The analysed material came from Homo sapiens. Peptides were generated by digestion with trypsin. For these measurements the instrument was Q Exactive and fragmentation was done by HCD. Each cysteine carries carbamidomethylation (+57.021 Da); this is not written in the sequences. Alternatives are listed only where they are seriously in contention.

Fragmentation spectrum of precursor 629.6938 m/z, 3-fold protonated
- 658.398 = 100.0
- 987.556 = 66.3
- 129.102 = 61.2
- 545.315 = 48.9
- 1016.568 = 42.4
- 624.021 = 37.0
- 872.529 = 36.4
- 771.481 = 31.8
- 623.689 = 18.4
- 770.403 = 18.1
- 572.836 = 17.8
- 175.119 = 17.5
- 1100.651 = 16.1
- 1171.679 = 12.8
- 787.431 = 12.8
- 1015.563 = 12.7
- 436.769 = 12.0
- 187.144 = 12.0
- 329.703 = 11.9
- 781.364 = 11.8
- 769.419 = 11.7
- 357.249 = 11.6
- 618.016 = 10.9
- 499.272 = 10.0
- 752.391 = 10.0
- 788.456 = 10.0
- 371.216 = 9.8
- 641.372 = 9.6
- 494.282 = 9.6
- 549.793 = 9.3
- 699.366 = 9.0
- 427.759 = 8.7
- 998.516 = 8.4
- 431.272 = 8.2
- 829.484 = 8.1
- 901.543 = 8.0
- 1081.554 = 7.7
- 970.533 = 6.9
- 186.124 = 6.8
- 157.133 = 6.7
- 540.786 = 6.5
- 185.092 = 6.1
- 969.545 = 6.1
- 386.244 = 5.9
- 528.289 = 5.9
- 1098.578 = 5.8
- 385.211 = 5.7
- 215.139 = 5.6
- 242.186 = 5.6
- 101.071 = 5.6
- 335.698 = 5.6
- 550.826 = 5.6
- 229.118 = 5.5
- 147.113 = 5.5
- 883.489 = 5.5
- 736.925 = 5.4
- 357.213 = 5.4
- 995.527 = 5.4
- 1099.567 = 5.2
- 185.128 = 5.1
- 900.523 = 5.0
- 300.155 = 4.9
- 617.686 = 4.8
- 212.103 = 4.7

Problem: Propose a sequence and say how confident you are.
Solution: QTGKTSIAIDTIINQKR
Assignment confidence: 0.99

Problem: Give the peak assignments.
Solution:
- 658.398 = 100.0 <y5>
- 987.556 = 66.3 <y8>
- 129.102 = 61.2 <none>
- 545.315 = 48.9 <y4>
- 1016.568 = 42.4 <none>
- 624.021 = 37.0 <p-NH3³⁺>
- 872.529 = 36.4 <y7>
- 771.481 = 31.8 <y6>
- 623.689 = 18.4 <p-H2O³⁺>
- 770.403 = 18.1 <b8-NH3>
- 572.836 = 17.8 <none>
- 175.119 = 17.5 <y1>
- 1100.651 = 16.1 <y9>
- 1171.679 = 12.8 <y10>
- 787.431 = 12.8 <b8>
- 1015.563 = 12.7 <none>
- 436.769 = 12.0 <y7²⁺>
- 187.144 = 12.0 <int TI-CO>
- 329.703 = 11.9 <y5²⁺>
- 781.364 = 11.8 <none>
- 769.419 = 11.7 <b8-H2O>
- 357.249 = 11.6 <none>
- 618.016 = 10.9 <none>
- 499.272 = 10.0 <b10-H2O²⁺>
- 752.391 = 10.0 <none>
- 788.456 = 10.0 <none>
- 371.216 = 9.8 <none>
- 641.372 = 9.6 <y5-NH3>
- 494.282 = 9.6 <y8²⁺>
- 549.793 = 9.3 <b11-H2O²⁺>
- 699.366 = 9.0 <b7-NH3>
- 427.759 = 8.7 <y7-H2O²⁺>
- 998.516 = 8.4 <b10-NH3>
- 431.272 = 8.2 <y3>
- 829.484 = 8.1 <y15²⁺>
- 901.543 = 8.0 <none>
- 1081.554 = 7.7 <none>
- 970.533 = 6.9 <y8-NH3>
- 186.124 = 6.8 <int GK>
- 157.133 = 6.7 <int IA-CO>
- 540.786 = 6.5 <none>
- 185.092 = 6.1 <none>
- 969.545 = 6.1 <y8-H2O>
- 386.244 = 5.9 <y6²⁺>
- 528.289 = 5.9 <y4-NH3>
- 1098.578 = 5.8 <b11-H2O>
- 385.211 = 5.7 <b8-H2O²⁺>
- 215.139 = 5.6 <int TI>
- 242.186 = 5.6 <none>
- 101.071 = 5.6 <a1>
- 335.698 = 5.6 <none>
- 550.826 = 5.6 <y9²⁺>
- 229.118 = 5.5 <int ID>
- 147.113 = 5.5 <none>
- 883.489 = 5.5 <b9-NH3>
- 736.925 = 5.4 <y13²⁺>
- 357.213 = 5.4 <none>
- 995.527 = 5.4 <none>
- 1099.567 = 5.2 <b11-NH3>
- 185.128 = 5.1 <int IA>
- 900.523 = 5.0 <none>
- 300.155 = 4.9 <int AID>
- 617.686 = 4.8 <none>
- 212.103 = 4.7 <b2-H2O>

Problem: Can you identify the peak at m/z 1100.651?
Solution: Peak at m/z 1100.651, assigned y9: the last 9 residues (IDTIINQKR), charge 1+.

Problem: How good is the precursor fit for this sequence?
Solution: That is an error of +0.6 ppm, since the calculated m/z is 629.6935.

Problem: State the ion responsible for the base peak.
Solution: The peak at m/z 658.398 is the ion y5, which here means the last 5 residues (INQKR), charge 1+.

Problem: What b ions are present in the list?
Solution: b8.